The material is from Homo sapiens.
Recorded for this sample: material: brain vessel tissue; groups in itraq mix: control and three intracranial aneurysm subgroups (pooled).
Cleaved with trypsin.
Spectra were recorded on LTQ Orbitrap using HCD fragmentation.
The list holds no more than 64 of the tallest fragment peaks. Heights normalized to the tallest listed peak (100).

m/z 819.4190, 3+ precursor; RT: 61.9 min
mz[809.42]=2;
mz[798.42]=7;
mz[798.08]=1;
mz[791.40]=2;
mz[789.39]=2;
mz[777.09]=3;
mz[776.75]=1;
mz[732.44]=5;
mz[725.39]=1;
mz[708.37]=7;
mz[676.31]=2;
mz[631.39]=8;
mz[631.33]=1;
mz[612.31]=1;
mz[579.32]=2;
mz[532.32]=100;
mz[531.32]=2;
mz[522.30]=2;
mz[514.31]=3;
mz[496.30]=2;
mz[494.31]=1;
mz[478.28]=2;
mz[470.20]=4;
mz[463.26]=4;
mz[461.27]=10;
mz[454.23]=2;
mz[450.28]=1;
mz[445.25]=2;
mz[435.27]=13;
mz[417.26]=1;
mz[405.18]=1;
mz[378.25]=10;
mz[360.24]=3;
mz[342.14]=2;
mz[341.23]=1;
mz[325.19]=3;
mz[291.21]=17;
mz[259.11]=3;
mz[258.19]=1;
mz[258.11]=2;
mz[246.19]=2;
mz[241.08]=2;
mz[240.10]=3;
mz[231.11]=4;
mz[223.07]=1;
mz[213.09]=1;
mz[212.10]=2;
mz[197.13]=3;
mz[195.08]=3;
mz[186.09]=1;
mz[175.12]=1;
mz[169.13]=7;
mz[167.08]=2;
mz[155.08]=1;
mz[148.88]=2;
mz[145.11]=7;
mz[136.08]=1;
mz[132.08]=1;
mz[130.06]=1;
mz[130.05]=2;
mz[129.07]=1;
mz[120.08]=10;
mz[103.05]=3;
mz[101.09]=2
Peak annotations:
y1: 291.21
y2: 378.25
y3: 435.27
y4: 532.32
y5: 631.39
y6: 732.44
b1: 258.19
b3: 522.30
b4: 579.32
b5: 708.37
b6: 809.42
y2-H2O: 360.24
y3-H2O: 417.26
y4-H2O: 514.31
b2-H2O: 341.23
b6-H2O: 791.40
a3: 494.31
int(PG): 155.08
int(PV-CO): 169.13
int(PV): 197.13
int(QE-H2O): 240.10
int(QE): 258.11
int(PVQ): 325.19
int(QEF): 405.18
int(PVQE): 454.23
imm F: 120.08
imm Y: 136.08
intact tag: 145.11
Proposed peptides: {"[+144.1021]-ITYGETGGNSPVQEFTVPGSK[+144.1021]": 0.99}
PTMs: an iTRAQ 4-plex tag on the N-terminus and an iTRAQ 4-plex tag on K21; Elemental formula: C103[13C]6H170N26[15N]2O36; Calculated mass: 2455.2475 Da; Share of listed intensity explained: 72%; Protein match: Fibronectin (FN1, P02751); Protein positions: 1571-1591; Taxon: Homo sapiens; Neutral mass: 2455.235 Da; Order not fixed by the main ion series: T2-Y3, G7-F15